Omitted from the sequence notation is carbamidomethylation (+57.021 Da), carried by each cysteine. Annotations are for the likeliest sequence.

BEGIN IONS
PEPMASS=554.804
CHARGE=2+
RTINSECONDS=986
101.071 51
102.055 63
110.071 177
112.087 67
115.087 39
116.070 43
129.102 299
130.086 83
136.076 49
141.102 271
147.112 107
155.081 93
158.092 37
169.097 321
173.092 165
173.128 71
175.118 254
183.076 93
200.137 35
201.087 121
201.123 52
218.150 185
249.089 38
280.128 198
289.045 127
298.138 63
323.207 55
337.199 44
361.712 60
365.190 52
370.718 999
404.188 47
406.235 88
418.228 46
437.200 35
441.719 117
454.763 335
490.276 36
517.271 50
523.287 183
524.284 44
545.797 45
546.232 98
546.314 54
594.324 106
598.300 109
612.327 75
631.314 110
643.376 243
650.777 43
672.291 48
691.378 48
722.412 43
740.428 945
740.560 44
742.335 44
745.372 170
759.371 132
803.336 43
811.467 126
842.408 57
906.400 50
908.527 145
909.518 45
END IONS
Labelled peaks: y(1) +K (147.112), y(2) +A (218.150), y(4) +AE (418.228), y(6) +PK (643.376), y(7) +P (740.428), y(7)(2+) (370.718), y(8) +A (811.467), y(8)(2+) (406.235), y(9) +P (908.527), y(9)(2+) (454.763), y(10)(2+) +A (490.276), b(2) +EA (201.087), b(3) +P (298.138), b(7) (691.378), y(1)-H2O (129.102), y(1)-NH3 (130.086), y(2)-H2O (200.137), y(2)-NH3 (201.123), y(7)-H2O (722.412), y(7)-H2O(2+) (361.712), b(2)-H2O (183.076), b(3)-H2O (280.128), a(1) (102.055), a(2) (173.092), prec-H2O(2+) (545.797), AP-CO internal (141.102), AP internal (169.097), PPK internal (323.207), PPKAE internal (523.287), PPKAEA internal (594.324)
Match: EAPAPPKAEAK
Reliability: 0.99
Cleavages seen: 8 of 10
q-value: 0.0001
Source protein: Large ribosomal subunit protein uL23 (RPL23A, P62750)
Residues: 8-18
Protein's organism: Homo sapiens
Precursor neutral mass: 1107.593 Da
Stretches of unproven order: P6-K7, A8-E9

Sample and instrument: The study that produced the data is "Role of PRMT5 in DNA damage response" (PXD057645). The sample was sourced from Homo sapiens. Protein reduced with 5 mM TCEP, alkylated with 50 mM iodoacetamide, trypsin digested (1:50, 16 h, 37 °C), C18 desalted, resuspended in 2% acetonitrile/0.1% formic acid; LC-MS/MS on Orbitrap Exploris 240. Proteolysis was carried out with trypsin. Instrument and fragmentation method: Orbitrap Exploris 240, HCD.